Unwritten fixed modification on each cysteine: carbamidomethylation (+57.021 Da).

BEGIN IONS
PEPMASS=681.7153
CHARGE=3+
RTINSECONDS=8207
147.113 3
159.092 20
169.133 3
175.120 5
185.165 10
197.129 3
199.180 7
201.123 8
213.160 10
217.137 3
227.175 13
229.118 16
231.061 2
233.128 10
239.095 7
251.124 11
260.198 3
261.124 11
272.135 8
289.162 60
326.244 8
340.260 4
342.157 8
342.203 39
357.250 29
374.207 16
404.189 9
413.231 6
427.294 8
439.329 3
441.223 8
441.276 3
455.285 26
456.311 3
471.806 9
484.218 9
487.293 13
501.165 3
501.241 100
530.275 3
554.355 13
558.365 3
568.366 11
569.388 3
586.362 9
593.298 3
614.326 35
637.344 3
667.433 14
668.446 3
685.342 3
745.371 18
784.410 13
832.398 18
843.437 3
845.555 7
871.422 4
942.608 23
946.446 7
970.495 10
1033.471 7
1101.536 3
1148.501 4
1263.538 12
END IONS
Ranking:
- FGHVPVFWMPYLIVPLK, probability 99%
Calculated mass: 2042.1216 Da
Precursor error: +1.2 ppm
Backbone bonds with an ion: 11 of 16
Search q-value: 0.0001
Protein match: Organic solvent tolerance protein (B9G79_08590, A0A1Z3N859)
Residues: 177-193
Species: Bdellovibrio bacteriovorus
Neutral mass: 2042.124 Da
Stretches of unproven order: F1-H3, P5-V6, Y11-I13
Fragment assignments:
y(3)+ 357.250
y(8)+ 942.608
immonium W 159.092
b(7)+ 784.410
b(8)+ 970.495
y(8)++ 471.806
b(3)+ 342.157
b(4)+ 441.223
y(7)+ 845.555
a(4)+ 413.231
b(6)+ 637.344
y(4)+ 456.311
b(9)+ 1101.536
y(1)+ 147.113
y(2)+ 260.198
Probably co-isolated: LDIILVIDDSNSMLPDNR, charge 3, m/z 681.69; its peaks: y(1)+ 175.120, b(2)+ 229.118, y(2)+ 289.162, b(3)+ 342.203, y(3)+ 404.189, b(4)+ 455.285, y(4)+ 501.241, y(5)+ 614.326, y(6)+ 745.371, y(7)+ 832.398, y(8)+ 946.446, y(9)+ 1033.471, y(10)+ 1148.501

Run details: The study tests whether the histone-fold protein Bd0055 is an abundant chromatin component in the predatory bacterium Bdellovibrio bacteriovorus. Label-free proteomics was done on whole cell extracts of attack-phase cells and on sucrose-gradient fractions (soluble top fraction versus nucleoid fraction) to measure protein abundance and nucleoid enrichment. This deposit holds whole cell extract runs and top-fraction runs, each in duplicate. The sample: organism: Bdellovibrio bacteriovorus; material: cells; extract: whole cell extract; method: Q Exactive, HCD, 120 min gradient. The enzyme used for digestion was trypsin. Fragmentation was carried out by HCD.